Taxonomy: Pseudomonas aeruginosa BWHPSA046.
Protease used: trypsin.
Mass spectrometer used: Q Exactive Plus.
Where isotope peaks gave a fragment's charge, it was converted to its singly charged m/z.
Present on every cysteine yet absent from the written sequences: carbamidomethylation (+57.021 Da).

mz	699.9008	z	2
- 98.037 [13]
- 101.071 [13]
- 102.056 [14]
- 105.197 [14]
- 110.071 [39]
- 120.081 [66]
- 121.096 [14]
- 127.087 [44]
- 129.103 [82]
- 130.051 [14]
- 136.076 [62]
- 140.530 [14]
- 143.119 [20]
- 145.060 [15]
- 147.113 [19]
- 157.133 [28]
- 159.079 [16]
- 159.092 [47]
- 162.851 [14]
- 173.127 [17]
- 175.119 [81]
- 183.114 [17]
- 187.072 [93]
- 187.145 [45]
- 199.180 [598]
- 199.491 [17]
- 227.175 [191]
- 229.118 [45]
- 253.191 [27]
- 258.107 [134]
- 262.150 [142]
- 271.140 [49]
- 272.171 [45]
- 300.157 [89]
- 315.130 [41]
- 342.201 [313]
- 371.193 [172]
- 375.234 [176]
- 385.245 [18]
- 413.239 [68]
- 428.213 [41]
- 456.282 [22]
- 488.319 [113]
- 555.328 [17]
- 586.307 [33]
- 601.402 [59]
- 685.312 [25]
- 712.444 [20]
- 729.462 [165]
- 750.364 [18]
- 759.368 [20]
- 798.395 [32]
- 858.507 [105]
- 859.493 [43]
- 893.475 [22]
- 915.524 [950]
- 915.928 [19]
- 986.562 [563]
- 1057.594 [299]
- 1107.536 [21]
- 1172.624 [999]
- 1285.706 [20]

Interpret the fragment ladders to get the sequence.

The neutral mass of the precursor (m/z 699.9008, 2+) is 1397.787 Da.

Take water plus a proton (19.018) as the start and read the y series from the C-terminus:
y1 175.119: +156.101 = R
y2 262.150: +87.031 = S
y3 375.234: +113.084 = L/I
y4 488.319: +113.085 = L/I
y5 601.402: +113.083 = L/I
y6 729.462: +128.060 = Q
y7 858.507: +129.045 = E
y8 915.524: +57.017 = G
y9 986.562: +71.038 = A
y10 1057.594: +71.032 = A
y11 1172.624: +115.030 = D
y12 1285.706: +113.082 = L/I
Step from the final y ion to the whole peptide (MH+): 113.09 = L/I

From a start of one proton (1.007), the b ions read from the N-terminal end:
b2 227.175: +226.168 = tentatively L/I + L/I
b3 342.201: +115.026 = D
b4 413.239: +71.038 = A
b 798.395: +385.156 = a gap that this step does not resolve

Match: LLDAAGEQLLLSR, calculated mass 1397.788 Da. Note that the steps do not separate L from I.

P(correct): 99%
Peaks accounted for:
* 101.07 = imm Q
* 102.06 = imm E
* 175.12 = y1
* 187.07 = int(DA)
* 199.18 = a2
* 227.18 = b2
* 229.12 = int(LD)
* 258.11 = int(EQ)
* 262.15 = y2
* 300.16 = int(LDA)
* 315.13 = int(GEQ)
* 342.20 = b3
* 371.19 = int(EQL)
* 375.23 = y3
* 385.25 = a4
* 413.24 = b4
* 428.21 = int(GEQL)
* 488.32 = y4
* 601.40 = y5
* 729.46 = y6
* 798.40 = b8
* 858.51 = y7
* 893.48 = b9-H2O
* 915.52 = y8
* 986.56 = y9
* 1057.59 = y10
* 1172.62 = y11
* 1285.71 = y12